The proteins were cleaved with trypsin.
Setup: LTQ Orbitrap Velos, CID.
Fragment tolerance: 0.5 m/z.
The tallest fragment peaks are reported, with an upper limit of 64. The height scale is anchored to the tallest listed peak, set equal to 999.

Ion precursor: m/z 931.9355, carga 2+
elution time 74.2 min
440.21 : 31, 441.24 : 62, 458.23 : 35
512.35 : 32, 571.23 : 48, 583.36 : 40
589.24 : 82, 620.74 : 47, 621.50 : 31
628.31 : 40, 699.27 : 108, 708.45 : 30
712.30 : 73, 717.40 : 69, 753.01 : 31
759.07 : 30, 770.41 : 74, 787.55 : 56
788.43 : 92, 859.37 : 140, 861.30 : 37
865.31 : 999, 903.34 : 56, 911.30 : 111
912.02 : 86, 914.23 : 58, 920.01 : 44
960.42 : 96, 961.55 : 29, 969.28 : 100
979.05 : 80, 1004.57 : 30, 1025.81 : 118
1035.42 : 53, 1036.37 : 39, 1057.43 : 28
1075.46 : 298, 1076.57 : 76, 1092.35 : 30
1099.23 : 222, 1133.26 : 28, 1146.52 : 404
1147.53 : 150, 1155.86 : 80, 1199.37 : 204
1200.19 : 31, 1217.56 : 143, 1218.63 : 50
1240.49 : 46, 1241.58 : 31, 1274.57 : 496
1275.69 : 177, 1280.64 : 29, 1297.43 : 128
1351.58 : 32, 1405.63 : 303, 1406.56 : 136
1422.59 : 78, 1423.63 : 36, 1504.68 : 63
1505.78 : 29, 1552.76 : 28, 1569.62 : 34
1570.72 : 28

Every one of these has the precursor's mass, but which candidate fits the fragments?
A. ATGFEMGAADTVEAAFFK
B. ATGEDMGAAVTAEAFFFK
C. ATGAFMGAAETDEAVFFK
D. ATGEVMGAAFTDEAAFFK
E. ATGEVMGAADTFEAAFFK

The answer is E.

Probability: 0.99
Fragment matches:
b5-H2O	440.21
y3	441.24
b5	458.23
y4	512.35
b6-H2O	571.23
y5	583.36
b6	589.24
b7-H2O	628.31
b8-H2O	699.27
y6	712.30
b8	717.40
y14^2+	753.01
b9-H2O	770.41
b9	788.43
y7	859.37
b10	903.34
y8	960.42
y8 isotope	961.55
y9-H2O	1057.43
y9	1075.46
y9 isotope	1076.57
y10	1146.52
y10 isotope	1147.53
y11	1217.56
y11 isotope	1218.63
y12	1274.57
y12 isotope	1275.69
b13	1280.64
b14	1351.58
y13	1405.63
y13 isotope	1406.56
b15	1422.59
b15 isotope	1423.63
y14	1504.68
y14 isotope	1505.78
b16	1569.62
b16 isotope	1570.72